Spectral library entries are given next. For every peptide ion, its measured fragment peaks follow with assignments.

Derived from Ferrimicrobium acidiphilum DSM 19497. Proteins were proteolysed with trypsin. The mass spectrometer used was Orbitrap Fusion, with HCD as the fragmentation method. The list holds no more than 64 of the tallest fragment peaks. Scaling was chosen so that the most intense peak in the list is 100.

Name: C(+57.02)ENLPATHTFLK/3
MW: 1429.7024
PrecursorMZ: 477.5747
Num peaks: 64
129.102 12 y1-H2O
130.085 12 y1-NH3
133.042 22 a1
141.101 3 internal PA-CO
144.011 5
147.112 15 y1
161.037 4
169.096 4 internal PA
171.075 5
183.112 3
199.053 9
199.071 8
200.139 33 internal NL-CO
221.127 3
226.082 4 internal EN-H2O
227.047 4
228.134 9 internal NL
244.092 6 internal EN
260.197 6 y2
262.085 32 a2
272.070 5 b2-H2O
273.053 7
290.080 24 b2
323.189 10 y5^2+
364.708 3 y6-H2O^2+
373.713 7 y6^2+
387.096 10 b3-NH3
404.123 28 b3
407.266 4 y3
409.232 8 y7^2+
448.753 19 y8-H2O^2+
457.758 100 y8^2+
465.567 6
465.900 8
471.571 17 parent-H2O^3+
471.904 22 parent-H2O^3+ iso1
489.213 5 a4
499.195 4 b4-H2O
500.189 4
503.723 4 b9-H2O^2+
508.313 14 y4
512.731 4 b9^2+
514.301 9 y9^2+
517.207 21 b4
519.291 6
562.812 4 y10-NH3^2+
571.318 5 y10^2+
586.263 3 b10^2+
618.329 4
626.838 7 y11-H2O^2+
627.343 10 y11-H2O^2+ iso1
637.309 4
645.371 18 y5
655.323 5 internal PATHTF
685.301 4 b6
707.370 5
728.406 4 y6-H2O
746.420 24 y6
750.393 6
768.401 13
799.450 3 y7-H2O
817.457 23 y7
896.500 9 y8-H2O
914.510 75 y8
Conf.: 0.99